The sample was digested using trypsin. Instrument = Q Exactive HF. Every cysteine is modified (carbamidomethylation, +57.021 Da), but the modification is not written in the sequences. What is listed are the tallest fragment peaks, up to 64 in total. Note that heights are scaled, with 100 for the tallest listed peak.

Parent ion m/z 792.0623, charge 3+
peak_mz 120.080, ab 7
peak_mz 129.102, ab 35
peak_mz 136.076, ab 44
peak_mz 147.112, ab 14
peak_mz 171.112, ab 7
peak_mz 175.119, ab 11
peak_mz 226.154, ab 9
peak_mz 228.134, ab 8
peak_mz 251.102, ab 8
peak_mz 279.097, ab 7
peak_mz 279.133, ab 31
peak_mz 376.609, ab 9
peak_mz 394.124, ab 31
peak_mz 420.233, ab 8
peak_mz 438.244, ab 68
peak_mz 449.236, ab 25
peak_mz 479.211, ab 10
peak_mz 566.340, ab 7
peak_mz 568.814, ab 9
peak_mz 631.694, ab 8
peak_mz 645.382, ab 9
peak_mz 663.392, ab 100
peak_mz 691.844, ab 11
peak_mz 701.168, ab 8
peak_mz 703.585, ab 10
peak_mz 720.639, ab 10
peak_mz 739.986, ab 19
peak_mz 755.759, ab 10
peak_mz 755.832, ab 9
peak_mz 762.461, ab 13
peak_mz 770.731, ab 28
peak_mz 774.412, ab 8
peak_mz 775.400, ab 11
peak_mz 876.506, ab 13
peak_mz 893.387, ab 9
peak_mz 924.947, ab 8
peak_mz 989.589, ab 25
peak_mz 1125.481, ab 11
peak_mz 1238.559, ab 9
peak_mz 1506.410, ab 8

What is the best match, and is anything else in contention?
{"YDDLKEEMTLM(ox)LNVPKPGHK": "near certain"}

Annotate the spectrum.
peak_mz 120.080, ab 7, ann n/a
peak_mz 129.102, ab 35, ann y1-H2O
peak_mz 136.076, ab 44, ann immonium Y
peak_mz 147.112, ab 14, ann y1
peak_mz 171.112, ab 7, ann n/a
peak_mz 175.119, ab 11, ann n/a
peak_mz 226.154, ab 9, ann internal PK
peak_mz 228.134, ab 8, ann internal LN
peak_mz 251.102, ab 8, ann a2
peak_mz 279.097, ab 7, ann b2
peak_mz 279.133, ab 31, ann n/a
peak_mz 376.609, ab 9, ann n/a
peak_mz 394.124, ab 31, ann b3
peak_mz 420.233, ab 8, ann y4-H2O
peak_mz 438.244, ab 68, ann y4
peak_mz 449.236, ab 25, ann n/a
peak_mz 479.211, ab 10, ann n/a
peak_mz 566.340, ab 7, ann y5
peak_mz 568.814, ab 9, ann y10++
peak_mz 631.694, ab 8, ann n/a
peak_mz 645.382, ab 9, ann n/a
peak_mz 663.392, ab 100, ann y6
peak_mz 691.844, ab 11, ann n/a
peak_mz 701.168, ab 8, ann n/a
peak_mz 703.585, ab 10, ann n/a
peak_mz 720.639, ab 10, ann n/a
peak_mz 739.986, ab 19, ann n/a
peak_mz 755.759, ab 10, ann n/a
peak_mz 755.832, ab 9, ann n/a
peak_mz 762.461, ab 13, ann y7
peak_mz 770.731, ab 28, ann parent-CH4SO+++
peak_mz 774.412, ab 8, ann n/a
peak_mz 775.400, ab 11, ann n/a
peak_mz 876.506, ab 13, ann y8
peak_mz 893.387, ab 9, ann b7
peak_mz 924.947, ab 8, ann n/a
peak_mz 989.589, ab 25, ann y9
peak_mz 1125.481, ab 11, ann b9
peak_mz 1238.559, ab 9, ann b10
peak_mz 1506.410, ab 8, ann n/a